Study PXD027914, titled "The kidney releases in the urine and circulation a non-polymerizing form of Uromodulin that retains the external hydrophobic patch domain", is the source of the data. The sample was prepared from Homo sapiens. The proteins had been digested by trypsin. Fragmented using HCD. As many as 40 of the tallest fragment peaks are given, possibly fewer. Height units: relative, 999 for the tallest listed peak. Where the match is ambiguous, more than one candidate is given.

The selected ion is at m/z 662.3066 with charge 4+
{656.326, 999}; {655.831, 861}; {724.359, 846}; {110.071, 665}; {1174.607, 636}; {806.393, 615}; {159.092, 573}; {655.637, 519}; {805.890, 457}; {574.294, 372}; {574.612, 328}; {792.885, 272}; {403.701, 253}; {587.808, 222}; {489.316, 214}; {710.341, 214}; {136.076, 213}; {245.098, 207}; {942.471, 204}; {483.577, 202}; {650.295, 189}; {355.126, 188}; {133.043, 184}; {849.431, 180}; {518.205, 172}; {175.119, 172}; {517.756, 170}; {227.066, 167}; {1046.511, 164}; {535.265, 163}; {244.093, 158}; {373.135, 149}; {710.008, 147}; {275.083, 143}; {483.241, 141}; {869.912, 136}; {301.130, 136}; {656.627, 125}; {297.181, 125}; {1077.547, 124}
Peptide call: C[Carbamidomethyl]NTAAPM[Oxidation]WLN[Deamidated]GTHPSSDEGIVSRK via the M+1 peak (confidence 85%)
Modifications: carbamidomethylation on C1, oxidation on M7 and deamidation on N10 | Monoisotopic mass: 2644.2010 Da | Observed mass: 2645.197 Da (M+1 peak) | Residues the ladder does not order: C1-N2, T3-A5, P6-M7, N10-T12, S15-I20, V21-K24
Peak identities: 110.07 immonium H, 133.04 a1, 159.09 immonium W, 275.08 b2, 489.32 y4, 518.21 b5, 587.81 y11++, 656.33 y12++, 710.01 y19+++, 710.34 y19+++ M+1, 792.89 y15++, 849.43 y16++, 942.47 y17++, 1077.55 y10, 1174.61 y11